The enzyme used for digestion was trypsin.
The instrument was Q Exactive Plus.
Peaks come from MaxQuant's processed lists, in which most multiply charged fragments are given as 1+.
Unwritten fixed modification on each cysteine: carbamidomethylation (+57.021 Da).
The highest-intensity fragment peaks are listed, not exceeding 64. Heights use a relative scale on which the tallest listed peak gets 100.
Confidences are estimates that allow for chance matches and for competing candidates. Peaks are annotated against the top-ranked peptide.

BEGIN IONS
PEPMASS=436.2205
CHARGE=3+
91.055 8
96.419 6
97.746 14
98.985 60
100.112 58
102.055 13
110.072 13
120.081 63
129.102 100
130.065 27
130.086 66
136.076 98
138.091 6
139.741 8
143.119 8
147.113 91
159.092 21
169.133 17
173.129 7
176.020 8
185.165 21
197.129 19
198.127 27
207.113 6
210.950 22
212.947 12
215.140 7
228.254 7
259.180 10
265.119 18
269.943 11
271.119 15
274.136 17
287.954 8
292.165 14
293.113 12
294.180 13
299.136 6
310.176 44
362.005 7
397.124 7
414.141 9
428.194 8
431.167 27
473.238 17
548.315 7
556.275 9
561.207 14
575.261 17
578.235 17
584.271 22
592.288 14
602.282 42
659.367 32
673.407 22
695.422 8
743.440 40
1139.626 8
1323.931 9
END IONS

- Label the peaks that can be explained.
  immonium E 102.06
y1-H2O 129.10
y1-NH3 130.09
immonium Y 136.08
y1 147.11
immonium W 159.09
b2 292.17
y2 310.18
y3 473.24
b4-NH3 575.26
y4-H2O 584.27
b4 592.29
y4 602.28

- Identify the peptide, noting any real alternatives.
  * KYNWLEYYK - very strong, 99%

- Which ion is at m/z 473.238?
  The peak at m/z 473.238 is the ion y3, which here means the last 3 residues (YYK), charge 1+.